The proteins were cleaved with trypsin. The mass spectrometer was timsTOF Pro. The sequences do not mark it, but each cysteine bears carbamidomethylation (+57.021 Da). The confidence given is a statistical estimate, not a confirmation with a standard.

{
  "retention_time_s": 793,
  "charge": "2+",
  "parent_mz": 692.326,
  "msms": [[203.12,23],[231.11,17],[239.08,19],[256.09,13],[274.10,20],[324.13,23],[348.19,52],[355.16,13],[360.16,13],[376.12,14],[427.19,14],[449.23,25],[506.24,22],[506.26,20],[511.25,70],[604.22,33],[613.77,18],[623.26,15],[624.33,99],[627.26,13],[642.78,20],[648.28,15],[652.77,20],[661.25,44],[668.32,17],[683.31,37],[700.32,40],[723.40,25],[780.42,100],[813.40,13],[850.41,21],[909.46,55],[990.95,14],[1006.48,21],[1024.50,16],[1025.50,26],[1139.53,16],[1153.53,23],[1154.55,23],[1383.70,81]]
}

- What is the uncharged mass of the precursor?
  In daltons, 1382.637, from (m/z − 1.00728) × 2.

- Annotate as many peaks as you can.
  203.12 = a2 | 231.11 = b2 | 348.19 = y4 | 360.16 = b3 | 376.12 = internal-MED | 511.25 = y5 | 604.22 = b5 | 624.33 = y6 | 642.78 = y12^2+ | 661.25 = b6 | 683.31 = precursor-H2O^2+ | 723.40 = y7 | 780.42 = y8 | 909.46 = y9 | 1006.48 = y10-H2O | 1024.50 = y10 | 1153.53 = y11

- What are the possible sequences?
  VMEDEGVLYGGSK (confidence 99%)

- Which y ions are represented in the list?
  y4, y5, y6, y7, y8, y9, y10, y11 and y12.